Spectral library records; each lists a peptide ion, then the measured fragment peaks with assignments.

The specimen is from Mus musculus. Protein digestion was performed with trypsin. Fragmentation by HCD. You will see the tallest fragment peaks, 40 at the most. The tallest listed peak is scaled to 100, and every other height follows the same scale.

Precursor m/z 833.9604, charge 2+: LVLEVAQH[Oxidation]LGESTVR
[120.081, 31%]; [129.102, 19%]; [136.076, 26%]; [147.113, 13%]; [173.129, 22%] (int TV-CO);
[175.119, 36%] (y1); [185.165, 47%] (a2); [201.123, 20%] (int TV); [203.066, 23%]; [213.159, 67%] (b2);
[216.098, 30%]; [243.133, 46%] (int LE); [272.087, 15%]; [326.243, 21%] (b3); [342.202, 36%] (int VLE);
[400.144, 30%]; [418.156, 38%]; [455.286, 36%] (b4); [462.267, 20%] (y4); [517.309, 22%];
[531.240, 27%]; [557.286, 26%] (y10 2+); [648.333, 21%] (y6); [761.416, 24%] (y7); [779.405, 15%];
[866.435, 46%]; [897.437, 14%] (y8-NH3); [914.471, 22%] (y8); [937.473, 41%]; [981.495, 16%];
[1024.504, 96%]; [1042.526, 34%] (y9); [1052.532, 15%]; [1113.562, 100%] (y10); [1123.567, 16%];
[1137.588, 96%]; [1212.630, 41%] (y11); [1250.666, 25%]; [1341.676, 24%] (y12); [1454.753, 16%] (y13)
Estimated probability: 0.90